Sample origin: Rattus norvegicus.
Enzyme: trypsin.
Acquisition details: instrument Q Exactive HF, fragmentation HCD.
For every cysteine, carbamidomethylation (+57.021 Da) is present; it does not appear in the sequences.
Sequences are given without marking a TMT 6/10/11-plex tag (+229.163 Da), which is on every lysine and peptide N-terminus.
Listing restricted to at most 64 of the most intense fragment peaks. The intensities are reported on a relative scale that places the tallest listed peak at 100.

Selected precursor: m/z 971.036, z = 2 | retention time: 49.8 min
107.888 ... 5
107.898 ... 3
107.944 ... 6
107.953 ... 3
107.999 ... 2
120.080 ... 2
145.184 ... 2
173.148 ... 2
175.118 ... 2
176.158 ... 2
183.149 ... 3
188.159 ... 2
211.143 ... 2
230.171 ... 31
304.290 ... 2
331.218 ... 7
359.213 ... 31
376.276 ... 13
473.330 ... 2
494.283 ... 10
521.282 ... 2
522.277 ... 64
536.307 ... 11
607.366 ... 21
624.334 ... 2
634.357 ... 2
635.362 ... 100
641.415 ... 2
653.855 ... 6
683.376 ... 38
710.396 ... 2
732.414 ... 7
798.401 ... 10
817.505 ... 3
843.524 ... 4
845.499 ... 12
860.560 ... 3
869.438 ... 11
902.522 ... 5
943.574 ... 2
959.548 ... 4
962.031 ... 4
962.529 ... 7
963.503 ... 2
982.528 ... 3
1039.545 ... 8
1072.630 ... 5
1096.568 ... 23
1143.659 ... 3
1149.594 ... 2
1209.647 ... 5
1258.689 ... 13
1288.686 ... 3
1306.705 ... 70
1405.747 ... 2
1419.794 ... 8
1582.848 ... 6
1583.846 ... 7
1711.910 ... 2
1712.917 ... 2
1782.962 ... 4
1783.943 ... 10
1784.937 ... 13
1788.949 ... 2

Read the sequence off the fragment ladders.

The precursor is at m/z 971.036, its charge is 2+, and its neutral mass is 1940.057 Da.

y series, C-terminal end first, starting from the mass of water plus a proton (19.018):
y1 376.276: +357.258 = K(+229.16)
y2 536.307: +160.031 = C(+57.02)
y3 683.376: +147.069 = F
y4 798.401: +115.025 = D
y5 869.438: +71.037 = A
y6 982.528: +113.090 = L/I
y7 1039.545: +57.017 = G
y8 1096.568: +57.023 = G
y9 1209.647: +113.079 = L/I
y10 1306.705: +97.058 = P
y11 1419.794: +113.089 = L/I
y12 1582.848: +163.054 = Y
Final y -> MH+: 358.22 = E with the terminal +229.16

Here is the b series, read from the N-terminus and starting from a proton (1.007):
b1 359.213: +358.206 = E with the terminal +229.16
b2 522.277: +163.064 = Y
b3 635.362: +113.085 = L/I
b4 732.414: +97.052 = P
b5 845.499: +113.085 = L/I
b6 902.522: +57.023 = G
b7 959.548: +57.026 = G
b8 1072.630: +113.082 = L/I
b9 1143.659: +71.029 = A
b10 1258.689: +115.030 = D
b11 1405.747: +147.058 = F
What remains between the final b ion and the whole peptide (MH+, less water)? 517.31 = a gap consistent with C(+57.02) + K(+229.16)

The matching peptide is EYLPIGGLADFCK; 1940.048 Da is its calculated mass. Note that the steps do not separate L from I.

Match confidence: 99%
Fragment matches:
376.276  y1
536.307  y2
683.376  y3
798.401  y4
869.438  y5
982.528  y6
1039.545  y7
1096.568  y8
1209.647  y9
1306.705  y10
653.855  y10 2+
1419.794  y11
710.396  y11 2+
1582.848  y12
359.213  b1
522.277  b2
635.362  b3
732.414  b4
845.499  b5
902.522  b6
959.548  b7
1072.630  b8
1143.659  b9
1258.689  b10
1405.747  b11
1288.686  y10-H2O
331.218  a1
494.283  a2
607.366  a3
817.505  a5
962.031  precursor-H2O 2+
962.529  precursor-NH3 2+
183.149  int(LP-CO)
211.143  int(LP)
120.080  immonium F
230.171  intact tag
1583.846  y12 M+1